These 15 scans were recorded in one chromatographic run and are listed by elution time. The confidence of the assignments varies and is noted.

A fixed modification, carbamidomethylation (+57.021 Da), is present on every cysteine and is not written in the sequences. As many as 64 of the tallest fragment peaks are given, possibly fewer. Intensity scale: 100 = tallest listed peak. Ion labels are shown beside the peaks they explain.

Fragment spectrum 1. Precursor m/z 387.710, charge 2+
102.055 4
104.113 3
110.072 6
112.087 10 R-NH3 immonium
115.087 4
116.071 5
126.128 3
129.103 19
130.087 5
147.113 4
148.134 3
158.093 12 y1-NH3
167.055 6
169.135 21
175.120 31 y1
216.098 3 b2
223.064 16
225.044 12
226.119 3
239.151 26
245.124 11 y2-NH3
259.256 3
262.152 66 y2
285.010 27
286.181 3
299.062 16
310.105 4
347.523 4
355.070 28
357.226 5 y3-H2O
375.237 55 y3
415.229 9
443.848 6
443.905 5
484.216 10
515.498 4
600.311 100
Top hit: TNPSISR (45%); alternatively something unlisted (55%)

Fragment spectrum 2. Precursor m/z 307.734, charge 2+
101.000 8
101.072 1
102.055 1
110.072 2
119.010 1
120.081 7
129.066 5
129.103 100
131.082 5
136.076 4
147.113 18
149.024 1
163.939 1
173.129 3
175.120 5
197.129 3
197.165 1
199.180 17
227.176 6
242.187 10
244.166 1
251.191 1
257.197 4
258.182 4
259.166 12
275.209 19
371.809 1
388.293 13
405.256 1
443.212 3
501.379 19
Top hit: not identified

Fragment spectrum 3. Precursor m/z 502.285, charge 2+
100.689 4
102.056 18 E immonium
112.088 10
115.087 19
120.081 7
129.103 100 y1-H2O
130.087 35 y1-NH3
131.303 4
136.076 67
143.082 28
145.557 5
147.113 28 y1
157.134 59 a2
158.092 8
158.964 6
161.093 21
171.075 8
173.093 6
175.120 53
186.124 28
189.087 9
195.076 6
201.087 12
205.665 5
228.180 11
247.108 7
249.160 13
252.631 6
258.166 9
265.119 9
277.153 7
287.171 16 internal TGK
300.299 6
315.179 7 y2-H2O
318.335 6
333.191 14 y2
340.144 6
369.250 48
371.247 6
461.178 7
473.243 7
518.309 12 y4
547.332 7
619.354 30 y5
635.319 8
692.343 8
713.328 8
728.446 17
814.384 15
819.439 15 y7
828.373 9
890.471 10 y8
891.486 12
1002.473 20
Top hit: IAAETGKWK (95%)
Modifications: none
Chemical formula: C46H74N12O13
Theoretical neutral mass: 1002.5498 Da
Backbone bonds with an ion: 6 of 8
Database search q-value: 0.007
Protein match: Uncharacterized protein (FUT82_10540, A0A0B7GX27)
Location: 89-97
Order taken from the database: A3-E4, G6-K7

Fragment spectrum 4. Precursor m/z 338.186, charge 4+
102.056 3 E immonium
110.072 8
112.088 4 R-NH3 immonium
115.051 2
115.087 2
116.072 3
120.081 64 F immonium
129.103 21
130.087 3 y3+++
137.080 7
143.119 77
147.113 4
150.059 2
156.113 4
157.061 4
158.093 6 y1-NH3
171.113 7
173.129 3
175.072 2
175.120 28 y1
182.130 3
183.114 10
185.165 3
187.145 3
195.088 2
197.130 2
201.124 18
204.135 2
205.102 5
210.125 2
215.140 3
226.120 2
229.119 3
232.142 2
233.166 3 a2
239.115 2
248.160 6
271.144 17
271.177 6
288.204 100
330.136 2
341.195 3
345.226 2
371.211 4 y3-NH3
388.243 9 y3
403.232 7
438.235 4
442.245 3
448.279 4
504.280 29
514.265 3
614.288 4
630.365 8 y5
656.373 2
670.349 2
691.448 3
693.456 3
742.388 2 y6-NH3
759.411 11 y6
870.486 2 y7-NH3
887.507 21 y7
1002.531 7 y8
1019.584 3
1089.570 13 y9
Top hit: FLSDKELEGRR (98%)
Modifications: none
Chemical formula: C58H96N18O19
Theoretical neutral mass: 1348.7099 Da
Backbone bonds with an ion: 7 of 10
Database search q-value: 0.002
Protein match: MotB (motB, Q56332)
Location: 147-157
Order taken from the database: F1-L2, L7-E8, G9-R10

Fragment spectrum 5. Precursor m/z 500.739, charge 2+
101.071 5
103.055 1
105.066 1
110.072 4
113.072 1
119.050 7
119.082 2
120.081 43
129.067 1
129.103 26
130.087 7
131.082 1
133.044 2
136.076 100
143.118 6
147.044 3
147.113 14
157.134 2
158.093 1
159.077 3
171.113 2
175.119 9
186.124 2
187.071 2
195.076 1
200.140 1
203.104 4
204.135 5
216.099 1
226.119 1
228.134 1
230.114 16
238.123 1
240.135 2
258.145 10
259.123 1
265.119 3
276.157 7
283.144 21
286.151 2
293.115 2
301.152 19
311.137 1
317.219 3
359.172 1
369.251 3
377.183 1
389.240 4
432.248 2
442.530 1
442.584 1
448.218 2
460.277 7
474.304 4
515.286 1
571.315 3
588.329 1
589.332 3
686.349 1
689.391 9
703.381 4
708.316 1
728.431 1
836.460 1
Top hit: no reliable match

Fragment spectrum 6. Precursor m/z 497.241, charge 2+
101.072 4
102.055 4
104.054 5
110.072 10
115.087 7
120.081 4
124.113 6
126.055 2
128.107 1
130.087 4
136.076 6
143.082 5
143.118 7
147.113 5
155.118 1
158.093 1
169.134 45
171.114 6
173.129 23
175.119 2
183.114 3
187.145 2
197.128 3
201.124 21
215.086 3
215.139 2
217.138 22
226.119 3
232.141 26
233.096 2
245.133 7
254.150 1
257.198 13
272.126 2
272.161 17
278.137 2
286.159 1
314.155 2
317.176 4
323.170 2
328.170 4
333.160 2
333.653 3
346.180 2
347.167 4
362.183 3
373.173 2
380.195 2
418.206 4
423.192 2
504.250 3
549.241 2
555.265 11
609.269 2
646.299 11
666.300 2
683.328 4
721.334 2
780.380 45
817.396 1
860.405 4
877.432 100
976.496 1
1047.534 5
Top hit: no peptide assigned
Seems to contain ions of: LMTVAVPPQHADGR (3+), giving y1 175.119, y2 232.141, b2 245.133, b3 346.180, y3 347.167, y4 418.206, y5 555.265, y7 780.380, y8 877.432, y9 976.496, y10 1047.534

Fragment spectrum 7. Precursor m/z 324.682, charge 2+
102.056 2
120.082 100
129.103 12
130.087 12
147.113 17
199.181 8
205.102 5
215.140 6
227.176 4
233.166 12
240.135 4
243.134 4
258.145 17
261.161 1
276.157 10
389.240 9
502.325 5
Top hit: unidentified

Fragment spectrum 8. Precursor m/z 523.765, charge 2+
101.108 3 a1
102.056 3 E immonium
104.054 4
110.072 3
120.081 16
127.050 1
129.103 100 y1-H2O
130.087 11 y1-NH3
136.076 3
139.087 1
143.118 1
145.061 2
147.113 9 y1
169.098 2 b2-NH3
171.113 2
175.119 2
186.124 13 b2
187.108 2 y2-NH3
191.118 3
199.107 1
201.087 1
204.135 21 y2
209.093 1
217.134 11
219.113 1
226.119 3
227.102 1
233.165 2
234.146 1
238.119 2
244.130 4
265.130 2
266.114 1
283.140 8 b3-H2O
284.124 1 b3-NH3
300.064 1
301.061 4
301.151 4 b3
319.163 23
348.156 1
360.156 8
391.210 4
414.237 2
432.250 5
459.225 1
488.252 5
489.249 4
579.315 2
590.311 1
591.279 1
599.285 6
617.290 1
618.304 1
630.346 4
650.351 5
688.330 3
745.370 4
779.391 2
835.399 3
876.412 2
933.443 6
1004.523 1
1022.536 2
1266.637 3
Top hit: KGDRQEEGK (40%); alternatively something unlisted (60%)

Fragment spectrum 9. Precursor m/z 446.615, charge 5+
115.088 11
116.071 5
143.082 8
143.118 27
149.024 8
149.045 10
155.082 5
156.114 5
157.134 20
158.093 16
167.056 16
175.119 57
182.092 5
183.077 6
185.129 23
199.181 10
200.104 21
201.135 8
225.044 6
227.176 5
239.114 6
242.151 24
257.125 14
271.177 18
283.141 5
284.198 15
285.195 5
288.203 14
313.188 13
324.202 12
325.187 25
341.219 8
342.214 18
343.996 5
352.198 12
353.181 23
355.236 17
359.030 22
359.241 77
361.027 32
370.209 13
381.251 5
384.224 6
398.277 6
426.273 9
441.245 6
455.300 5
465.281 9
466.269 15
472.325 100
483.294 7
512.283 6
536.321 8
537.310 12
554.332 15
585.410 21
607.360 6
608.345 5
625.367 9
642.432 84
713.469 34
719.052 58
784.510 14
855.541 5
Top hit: unidentified
Seems to contain ions of: QAGILAAAGLIALR (3+), giving y1 175.119, b2 200.104, b3 257.125, y2 288.203, y3 359.241, b4 370.209, y4 472.325, b5 483.294, b6 554.332, y5 585.410, b7 625.367, y6 642.432, y7 713.469, y9 855.541

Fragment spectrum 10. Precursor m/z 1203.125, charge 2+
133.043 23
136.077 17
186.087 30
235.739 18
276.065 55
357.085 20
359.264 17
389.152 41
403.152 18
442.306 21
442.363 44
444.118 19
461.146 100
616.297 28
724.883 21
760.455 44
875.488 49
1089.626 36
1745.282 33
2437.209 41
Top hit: unassigned

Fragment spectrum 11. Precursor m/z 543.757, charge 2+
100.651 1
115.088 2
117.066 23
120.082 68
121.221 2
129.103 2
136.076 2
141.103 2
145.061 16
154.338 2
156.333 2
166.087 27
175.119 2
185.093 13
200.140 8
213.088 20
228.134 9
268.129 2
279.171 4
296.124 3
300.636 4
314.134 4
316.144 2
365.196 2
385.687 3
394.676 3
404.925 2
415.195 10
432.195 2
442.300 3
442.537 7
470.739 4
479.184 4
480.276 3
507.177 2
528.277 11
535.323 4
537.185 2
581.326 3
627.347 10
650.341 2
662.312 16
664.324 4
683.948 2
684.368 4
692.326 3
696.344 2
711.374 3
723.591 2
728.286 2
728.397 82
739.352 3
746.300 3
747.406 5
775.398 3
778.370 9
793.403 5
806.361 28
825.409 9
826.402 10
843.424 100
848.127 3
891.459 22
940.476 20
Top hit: unidentified

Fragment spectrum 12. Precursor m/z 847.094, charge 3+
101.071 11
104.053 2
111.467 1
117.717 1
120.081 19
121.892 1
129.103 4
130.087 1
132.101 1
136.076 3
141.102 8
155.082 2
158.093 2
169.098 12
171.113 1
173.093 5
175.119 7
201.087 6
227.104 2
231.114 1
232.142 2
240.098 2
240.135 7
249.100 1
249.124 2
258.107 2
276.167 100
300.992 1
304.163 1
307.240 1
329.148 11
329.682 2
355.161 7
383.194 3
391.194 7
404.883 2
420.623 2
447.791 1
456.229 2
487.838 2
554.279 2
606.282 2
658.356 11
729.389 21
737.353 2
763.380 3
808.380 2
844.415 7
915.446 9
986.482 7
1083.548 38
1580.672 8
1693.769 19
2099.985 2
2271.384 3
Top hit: unknown

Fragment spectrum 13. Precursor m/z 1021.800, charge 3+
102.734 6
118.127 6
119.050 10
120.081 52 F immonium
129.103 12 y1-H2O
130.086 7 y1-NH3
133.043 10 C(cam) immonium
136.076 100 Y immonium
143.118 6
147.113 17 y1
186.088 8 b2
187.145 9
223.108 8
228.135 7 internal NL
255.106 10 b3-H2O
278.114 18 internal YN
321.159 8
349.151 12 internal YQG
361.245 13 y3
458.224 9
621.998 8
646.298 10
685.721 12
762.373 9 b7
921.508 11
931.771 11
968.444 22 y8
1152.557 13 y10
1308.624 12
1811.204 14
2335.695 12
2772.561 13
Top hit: NASYNLVYQGMAECFYALGEYEETLK (60%); alternatively something unlisted (40%)

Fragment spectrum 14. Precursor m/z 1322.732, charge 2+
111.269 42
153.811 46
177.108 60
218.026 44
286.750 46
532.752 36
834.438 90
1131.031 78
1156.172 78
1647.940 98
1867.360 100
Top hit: no reliable match

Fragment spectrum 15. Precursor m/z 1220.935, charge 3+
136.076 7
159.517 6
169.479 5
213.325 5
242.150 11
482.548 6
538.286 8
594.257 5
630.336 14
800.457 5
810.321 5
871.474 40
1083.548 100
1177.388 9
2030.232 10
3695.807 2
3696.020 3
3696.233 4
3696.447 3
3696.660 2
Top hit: none found

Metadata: Cell pellets lysed in SDS/DTT with heating and sonication, FASP digestion with trypsin, desalted; nanoLC on a 50 cm C18 column with a 90 min gradient; Q Exactive data-dependent top-10 HCD. Sample details: material: cell pellet. The protease used was trypsin. The experiment used Q Exactive as its mass spectrometer.